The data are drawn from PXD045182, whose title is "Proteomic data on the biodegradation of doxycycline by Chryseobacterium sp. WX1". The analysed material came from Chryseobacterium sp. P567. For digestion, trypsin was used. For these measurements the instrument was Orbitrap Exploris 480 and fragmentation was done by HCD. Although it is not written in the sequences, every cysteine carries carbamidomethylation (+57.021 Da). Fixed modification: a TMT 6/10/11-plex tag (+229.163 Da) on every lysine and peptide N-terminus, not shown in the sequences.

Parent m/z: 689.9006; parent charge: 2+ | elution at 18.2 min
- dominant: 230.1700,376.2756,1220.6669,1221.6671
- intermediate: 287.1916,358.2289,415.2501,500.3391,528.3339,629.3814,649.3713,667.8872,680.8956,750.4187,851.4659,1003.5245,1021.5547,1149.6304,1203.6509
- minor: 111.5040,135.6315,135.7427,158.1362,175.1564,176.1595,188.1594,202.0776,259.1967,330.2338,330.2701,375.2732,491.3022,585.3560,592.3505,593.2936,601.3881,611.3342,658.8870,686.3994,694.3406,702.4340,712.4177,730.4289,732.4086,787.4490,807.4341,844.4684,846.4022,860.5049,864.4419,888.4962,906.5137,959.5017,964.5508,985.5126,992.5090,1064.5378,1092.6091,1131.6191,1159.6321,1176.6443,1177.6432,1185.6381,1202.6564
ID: GAGLTTGTDK (99%)
Modifications: only the fixed ones | Formula: C53[13C]8H105N13[15N]2O20 | Monoisotopic mass: 1377.7869 Da | Explained intensity: 55% | Cleavages seen: 9 of 9 | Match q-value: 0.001 | Neutral mass: 1377.787 Da | Order not shown by the fragments: none
Peak labels: 230.1700 (whole tag), 259.1967 (a(1)), 287.1916 (b(1)), 330.2338 (a(2)), 358.2289 (b(2)), 376.2756 (y(1)), 415.2501 (b(3)), 491.3022 (y(2)), 500.3391 (a(4)), 528.3339 (b(4)), 592.3505 (y(3)), 601.3881 (a(5)), 629.3814 (b(5)), 649.3713 (y(4)), 680.8956 (prec-H2O²⁺), 702.4340 (a(6)), 712.4177 (b(6)-H2O), 730.4289 (b(6)), 732.4086 (y(5)-H2O), 750.4187 (y(5)), 787.4490 (b(7)), 851.4659 (y(6)), 860.5049 (a(8)), 888.4962 (b(8)), 964.5508 (y(7)), 985.5126 (b(9)-H2O), 1003.5245 (b(9)), 1092.6091 (y(9))